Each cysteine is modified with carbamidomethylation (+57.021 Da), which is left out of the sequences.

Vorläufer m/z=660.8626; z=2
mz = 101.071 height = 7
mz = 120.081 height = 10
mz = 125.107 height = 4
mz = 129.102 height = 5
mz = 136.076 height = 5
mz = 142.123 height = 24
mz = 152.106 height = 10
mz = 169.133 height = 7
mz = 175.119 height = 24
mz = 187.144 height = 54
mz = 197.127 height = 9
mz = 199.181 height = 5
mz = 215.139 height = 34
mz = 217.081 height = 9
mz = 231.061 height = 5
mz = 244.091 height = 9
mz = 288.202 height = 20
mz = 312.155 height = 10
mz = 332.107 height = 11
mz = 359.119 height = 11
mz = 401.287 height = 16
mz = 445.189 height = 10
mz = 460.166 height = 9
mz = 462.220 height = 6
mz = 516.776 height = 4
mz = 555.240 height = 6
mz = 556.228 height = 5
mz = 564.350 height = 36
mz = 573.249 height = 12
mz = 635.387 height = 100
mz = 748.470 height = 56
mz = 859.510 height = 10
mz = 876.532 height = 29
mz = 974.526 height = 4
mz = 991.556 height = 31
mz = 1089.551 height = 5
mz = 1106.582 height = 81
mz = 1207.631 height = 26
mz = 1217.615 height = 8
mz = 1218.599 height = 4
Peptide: LTDDQIAYILR
Confidence: 99%
Not ruled out: nothing close
Elemental formula: C59H97N15O19
Theoretical neutral mass: 1319.7085 Da
Precursor mass error: +1.6 ppm
Matched intensity: 88%
Bond coverage: 10 of 10
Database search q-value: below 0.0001
Annotated peaks: imm(Q) 101.07; imm(Y) 136.08; y1 175.12; a2 187.14; b2-H2O 197.13; b2 215.14; int(TD) 217.08; int(DD) 231.06; int(DQ) 244.09; y2 288.20; b3-H2O 312.16; int(TDD) 332.11; int(DDQ) 359.12; y3 401.29; b4 445.19; int(TDDQ) 460.17; b5-H2O 555.24; b5-NH3 556.23; y4 564.35; b5 573.25; y5 635.39; y6 748.47; y7-NH3 859.51; y7 876.53; y8-NH3 974.53; y8 991.56; y9-NH3 1089.55; y9 1106.58; y10 1207.63

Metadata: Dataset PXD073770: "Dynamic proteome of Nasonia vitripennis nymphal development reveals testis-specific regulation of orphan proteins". The specimen is from Nasonia vitripennis. Digestion protease: trypsin. Spectra were acquired on Q Exactive HF.